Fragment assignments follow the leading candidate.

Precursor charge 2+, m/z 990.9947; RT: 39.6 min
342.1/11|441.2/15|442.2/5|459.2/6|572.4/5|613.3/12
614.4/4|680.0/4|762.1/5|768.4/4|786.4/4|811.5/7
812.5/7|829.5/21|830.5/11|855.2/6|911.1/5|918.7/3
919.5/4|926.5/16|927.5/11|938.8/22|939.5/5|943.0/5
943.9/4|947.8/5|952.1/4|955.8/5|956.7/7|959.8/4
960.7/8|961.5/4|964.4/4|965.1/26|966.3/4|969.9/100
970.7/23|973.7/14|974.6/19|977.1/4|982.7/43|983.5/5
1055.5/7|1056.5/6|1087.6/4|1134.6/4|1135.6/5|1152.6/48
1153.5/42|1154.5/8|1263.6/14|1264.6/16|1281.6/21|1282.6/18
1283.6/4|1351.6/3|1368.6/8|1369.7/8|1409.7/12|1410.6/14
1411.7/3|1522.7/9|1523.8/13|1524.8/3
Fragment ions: y(5) (613.3), y(10) (1152.6), y(11) +E (1281.6), y(12) +K (1409.7), y(13) +L (1522.7), y(13)(2+) (762.1), b(4) (459.2), b(5) +L (572.4), b(12) (1368.6), y(11)-H2O (1263.6), y(11)-NH3 (1264.6), b(3)-H2O (342.1), b(4)-H2O (441.2), b(12)-NH3 (1351.6), b(7) or y(7) (829.5), b(8) or y(8) (926.5), y(5) 13C (614.4), y(10) 13C (1153.5), y(11) 13C (1282.6)
Best match: [+43.0058]-TQSVLKEPEPTDTTTYK
Probability: 90%
Other contenders: none in contention
Modified residues: carbamylation on the N-terminus | Calculated mass: 1979.9688 Da | Precursor error: +3.1 ppm | Bond coverage: 5 of 16 | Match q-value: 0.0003 | Organism: Mus musculus | Precursor neutral mass: 1979.975 Da | Stretches of unproven order: T1-V4, P8-D12, T13-K17

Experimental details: Sample origin: Mus musculus. Protease for the digest: trypsin. The peptide ions were fragmented by CID; the mass spectrometer was Orbitrap Fusion ETD. Fragments were measured at unit resolution, so match them within 0.5 m/z.